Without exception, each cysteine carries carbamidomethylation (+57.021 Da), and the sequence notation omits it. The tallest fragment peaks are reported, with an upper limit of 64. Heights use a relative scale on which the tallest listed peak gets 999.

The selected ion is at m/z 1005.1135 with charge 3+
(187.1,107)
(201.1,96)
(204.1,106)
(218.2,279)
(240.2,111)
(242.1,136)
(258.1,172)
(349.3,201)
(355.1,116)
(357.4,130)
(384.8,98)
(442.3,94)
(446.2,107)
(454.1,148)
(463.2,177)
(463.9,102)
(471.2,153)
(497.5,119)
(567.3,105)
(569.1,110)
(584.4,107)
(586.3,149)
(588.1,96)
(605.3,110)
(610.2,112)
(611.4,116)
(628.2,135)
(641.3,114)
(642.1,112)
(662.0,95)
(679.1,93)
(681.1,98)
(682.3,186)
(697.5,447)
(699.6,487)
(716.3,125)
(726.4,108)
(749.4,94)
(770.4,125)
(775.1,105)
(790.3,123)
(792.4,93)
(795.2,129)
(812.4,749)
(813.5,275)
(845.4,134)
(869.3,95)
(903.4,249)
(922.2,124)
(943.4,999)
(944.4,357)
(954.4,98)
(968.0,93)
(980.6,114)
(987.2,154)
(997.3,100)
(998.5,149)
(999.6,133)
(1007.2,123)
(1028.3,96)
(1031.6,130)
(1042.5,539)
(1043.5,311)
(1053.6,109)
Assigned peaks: 201.1 = a2 or y2-NH3, 218.2 = y2, 349.3 = y3, 446.2 = y4-NH3, 463.2 = y4, 586.3 = y10 2+, 628.2 = b6, 682.3 = b7-NH3, 697.5 = y6, 792.4 = b15-H2O 2+, 812.4 = y7 or b8, 922.2 = b17 2+, 943.4 = y8, 944.4 = y8 M+1, 998.5 = b10, 1042.5 = y9, 1043.5 = y9 M+1
Potential peptides:
  LDLN(+0.98)GNALGEEGCEQLQEVMDSFNMAK | 0.80
  LDLNGN(+0.98)ALGEEGCEQLQEVMDSFNMAK | 0.10
Taxon: Mus musculus

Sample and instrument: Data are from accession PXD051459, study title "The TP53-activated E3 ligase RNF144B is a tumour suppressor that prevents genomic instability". The analysed material came from Mus musculus. Sample details: material: oncogene-expressing (E1A, HRas G12V) mouse embryonic fibroblasts; genotype: control shRNA (Renilla); medium: DMEM with 10% FBS. enzyme=trypsin. Data were collected with HCD fragmentation on Orbitrap Eclipse. Fragment m/z values are accurate only to about 0.5.